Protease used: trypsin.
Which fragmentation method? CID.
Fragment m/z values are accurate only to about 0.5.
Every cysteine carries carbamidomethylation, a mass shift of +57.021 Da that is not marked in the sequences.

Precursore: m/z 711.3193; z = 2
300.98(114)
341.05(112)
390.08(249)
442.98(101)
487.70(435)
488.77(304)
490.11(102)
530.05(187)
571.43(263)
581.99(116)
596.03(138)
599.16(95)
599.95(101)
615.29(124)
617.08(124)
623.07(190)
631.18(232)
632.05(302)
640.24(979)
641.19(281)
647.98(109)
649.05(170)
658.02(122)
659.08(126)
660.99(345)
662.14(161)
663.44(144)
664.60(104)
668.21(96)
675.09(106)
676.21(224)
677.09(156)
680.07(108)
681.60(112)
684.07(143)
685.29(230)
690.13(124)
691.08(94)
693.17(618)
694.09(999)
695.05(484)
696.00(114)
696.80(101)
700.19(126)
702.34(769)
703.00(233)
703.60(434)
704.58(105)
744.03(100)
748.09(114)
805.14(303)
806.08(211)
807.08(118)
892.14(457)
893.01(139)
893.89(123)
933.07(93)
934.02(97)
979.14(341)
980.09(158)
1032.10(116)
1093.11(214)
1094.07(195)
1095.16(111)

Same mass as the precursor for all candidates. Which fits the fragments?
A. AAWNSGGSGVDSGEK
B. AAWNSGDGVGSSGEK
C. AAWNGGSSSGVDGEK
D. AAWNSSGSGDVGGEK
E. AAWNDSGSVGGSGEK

The peptide is AAWNSSGSGDVGGEK (D). Series b and y, matched ions: 10 for A, 10 for B, 8 for C, 16 for D and 7 for E.

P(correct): 99%
Annotated peaks: 390.08 -> y4; 660.99 -> y7; 748.09 -> y8; 805.14 -> y9; 892.14 -> y10; 979.14 -> y11; 490.11 -> y11^2+; 1093.11 -> y12; 640.24 -> y13^2+; 442.98 -> b4; 530.05 -> b5; 617.08 -> b6; 933.07 -> b10; 1032.10 -> b11; 599.16 -> b6-H2O; 599.95 -> b6-NH3; 744.03 -> b8-NH3; 300.98 -> a3; 702.34 -> parent-H2O^2+; 662.14 -> y7 M+1; 893.01 -> y10 M+1; 980.09 -> y11 M+1